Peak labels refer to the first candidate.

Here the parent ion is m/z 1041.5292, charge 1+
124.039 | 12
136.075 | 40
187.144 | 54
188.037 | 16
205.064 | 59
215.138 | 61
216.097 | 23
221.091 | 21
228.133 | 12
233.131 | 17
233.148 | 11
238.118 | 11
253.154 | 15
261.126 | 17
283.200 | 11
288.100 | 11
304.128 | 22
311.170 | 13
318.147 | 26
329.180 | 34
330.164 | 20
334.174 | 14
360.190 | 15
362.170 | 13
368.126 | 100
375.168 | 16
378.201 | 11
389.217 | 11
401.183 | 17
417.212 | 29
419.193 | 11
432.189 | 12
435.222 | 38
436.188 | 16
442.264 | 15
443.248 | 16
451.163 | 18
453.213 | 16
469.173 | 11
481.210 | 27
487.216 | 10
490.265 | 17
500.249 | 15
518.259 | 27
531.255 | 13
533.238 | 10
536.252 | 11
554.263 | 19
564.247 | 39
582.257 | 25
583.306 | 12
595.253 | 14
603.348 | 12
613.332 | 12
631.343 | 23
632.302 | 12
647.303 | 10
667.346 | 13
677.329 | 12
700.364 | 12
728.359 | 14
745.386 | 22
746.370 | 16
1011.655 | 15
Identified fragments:
- y2, 233.148
- b2, 215.138
- b3, 378.201
- b4, 435.222
- b5, 582.257
- y3-18, 329.180
- y4-18, 442.264
- y4-17, 443.248
- y6-17, 647.303
- b4-18, 417.212
- b5-64, 518.259
- b5-18, 564.247
- b6-64, 631.343
- b6-18, 677.329
- b7-64, 745.386
- a2, 187.144
- a5, 554.263
- int(GM[+15.9949]L), 318.147
- int(LYG), 334.174
- int(YGM[+15.9949]), 368.126
- int(M[+15.9949]LN), 375.168
- int(GM[+15.9949]LN), 432.189
- int(LYGM[+15.9949]), 481.210
- imm(Y), 136.075
Possible peptides:
* TLYGM[+15.9949]LNTL, 0.99
Modifications: oxidation on M5
Chemical formula: C46H76N10O15S
Calculated monoisotopic mass: 1040.5212 Da
Mass error: +0.7 ppm
Share of listed intensity explained: 52%
Cleavages seen: 5 of 8
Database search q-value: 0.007
Order taken from the database: T1-L2, L6-N7, T8-L9

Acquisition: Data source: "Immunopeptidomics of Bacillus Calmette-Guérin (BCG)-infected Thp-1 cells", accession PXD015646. Sample details: organism: Homo sapiens infected with Mycobacterium bovis BCG; strain: THP-1; material: macrophage-like cells (PMA-differentiated); treatment: infection with BCG-GFP; extract: HLA class I-bound peptides (W6/32 immunoprecipitation); fraction: pooled even HPLC fractions. Protease treatment was omitted before the peptides were measured. Spectra from Orbitrap Fusion Lumos.